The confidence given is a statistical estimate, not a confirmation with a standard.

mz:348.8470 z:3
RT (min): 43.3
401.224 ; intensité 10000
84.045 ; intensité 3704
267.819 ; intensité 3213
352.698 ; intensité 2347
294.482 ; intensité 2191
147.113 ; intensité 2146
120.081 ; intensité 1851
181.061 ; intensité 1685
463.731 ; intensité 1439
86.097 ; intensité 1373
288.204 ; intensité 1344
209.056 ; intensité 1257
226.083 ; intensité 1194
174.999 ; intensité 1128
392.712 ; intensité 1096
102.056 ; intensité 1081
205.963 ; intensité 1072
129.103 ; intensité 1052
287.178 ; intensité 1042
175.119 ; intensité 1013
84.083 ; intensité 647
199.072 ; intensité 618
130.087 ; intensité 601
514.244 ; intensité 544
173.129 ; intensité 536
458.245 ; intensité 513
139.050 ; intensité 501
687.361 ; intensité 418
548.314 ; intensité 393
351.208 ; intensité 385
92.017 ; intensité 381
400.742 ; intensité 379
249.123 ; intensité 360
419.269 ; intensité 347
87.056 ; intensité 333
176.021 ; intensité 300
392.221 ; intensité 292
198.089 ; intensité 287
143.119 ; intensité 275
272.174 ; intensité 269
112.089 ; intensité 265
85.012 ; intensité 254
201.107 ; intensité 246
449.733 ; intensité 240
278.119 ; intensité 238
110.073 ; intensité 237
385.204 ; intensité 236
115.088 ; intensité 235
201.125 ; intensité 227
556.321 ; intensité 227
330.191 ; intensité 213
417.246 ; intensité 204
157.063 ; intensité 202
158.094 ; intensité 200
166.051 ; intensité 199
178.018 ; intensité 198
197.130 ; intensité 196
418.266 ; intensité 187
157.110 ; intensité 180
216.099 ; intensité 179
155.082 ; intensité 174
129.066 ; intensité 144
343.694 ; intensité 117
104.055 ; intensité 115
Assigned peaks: y6 2+ at 401.22; imm E-H2O at 84.05; y6 3+ at 267.82; y5 2+ at 352.70; imm L/I at 86.10; y2 at 288.20; b2-H2O at 226.08; y6-NH3 2+ at 392.71; a1 at 102.06; y4 2+ at 287.18; y1 at 175.12; int PMRE at 514.24; y7 2+ at 458.25; y5-NH3 at 687.36; imm N at 87.06; y6-H2O 2+ at 392.22; imm R-NH3 at 112.09; y7-NH3 2+ at 449.73; int PMR at 385.20; y4-NH3 at 556.32; y3 at 417.25; y1-NH3 at 158.09; y1-H2O at 157.11; a2 at 216.10; y5-H2O 2+ at 343.69; imm M at 104.06
Best hit: ENPMRELR, very high, 99%
Chemical formula: C42H73N15O14S; Mass error: +0.9 ppm; Share of listed intensity explained: 58%; Bonds covered: 7 of 7; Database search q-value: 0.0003; From protein: Large ribosomal subunit protein uL5 (Rpl11, Q9CXW4); Position in protein: 9-16; Protein's organism: Mus musculus; Neutral mass: 1043.519 Da; Order not fixed by the main ion series: none

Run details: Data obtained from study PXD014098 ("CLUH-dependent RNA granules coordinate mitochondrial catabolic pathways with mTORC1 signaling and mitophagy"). The biological source of the sample is Mus musculus. Sample details: material: primary hepatocytes; genotype: liver-specific Cluh knockout. Digest: trypsin. The instrument was Q Exactive, and the fragmentation method was HCD.